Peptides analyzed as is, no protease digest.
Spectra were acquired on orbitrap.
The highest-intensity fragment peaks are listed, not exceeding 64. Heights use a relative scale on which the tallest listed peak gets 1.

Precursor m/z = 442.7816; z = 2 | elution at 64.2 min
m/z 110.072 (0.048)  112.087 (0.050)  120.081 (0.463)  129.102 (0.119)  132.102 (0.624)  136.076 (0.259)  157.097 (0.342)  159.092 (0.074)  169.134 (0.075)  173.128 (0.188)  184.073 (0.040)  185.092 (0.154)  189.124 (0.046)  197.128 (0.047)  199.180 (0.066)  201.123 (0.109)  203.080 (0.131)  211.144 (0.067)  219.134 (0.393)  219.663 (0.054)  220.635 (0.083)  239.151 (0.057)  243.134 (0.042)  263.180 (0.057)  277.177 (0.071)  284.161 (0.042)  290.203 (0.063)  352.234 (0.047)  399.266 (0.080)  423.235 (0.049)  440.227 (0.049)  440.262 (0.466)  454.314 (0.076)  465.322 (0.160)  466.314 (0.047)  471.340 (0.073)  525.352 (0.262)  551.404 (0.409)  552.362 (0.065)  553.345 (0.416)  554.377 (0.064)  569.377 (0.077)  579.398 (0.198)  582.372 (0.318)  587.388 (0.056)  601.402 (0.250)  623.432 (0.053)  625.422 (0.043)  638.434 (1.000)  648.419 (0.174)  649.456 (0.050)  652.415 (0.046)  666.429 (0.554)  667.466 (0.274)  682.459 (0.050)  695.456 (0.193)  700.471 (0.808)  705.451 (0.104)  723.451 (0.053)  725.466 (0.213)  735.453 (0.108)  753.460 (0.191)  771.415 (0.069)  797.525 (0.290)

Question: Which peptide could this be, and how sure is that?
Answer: {"SPVRLLSL": 0.99}

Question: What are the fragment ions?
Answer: {"imm(R-NH3)": 112.087, "y1": 132.102, "a2": 157.097, "int(PV-CO)": 169.134, "b2": 185.092, "int(PV)": 197.128, "y2-H2O": 201.123, "y2": 219.134, "b4 2+": 220.635, "b5 2+": 277.177, "b3": 284.161, "y7 2+": 399.266, "b4-NH3": 423.235, "b4": 440.262, "int(PVRL)": 466.314, "a5": 525.352, "b5": 553.345, "int(PVRLL)": 579.398, "y5": 601.402, "a6": 638.434, "b6-H2O": 648.419, "b6": 666.429, "y6-H2O": 682.459, "y6": 700.471, "a7": 725.466, "b7-H2O": 735.453, "b7": 753.460, "y7": 797.525}

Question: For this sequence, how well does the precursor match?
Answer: Error -0.5 ppm vs. calculated m/z 442.7818.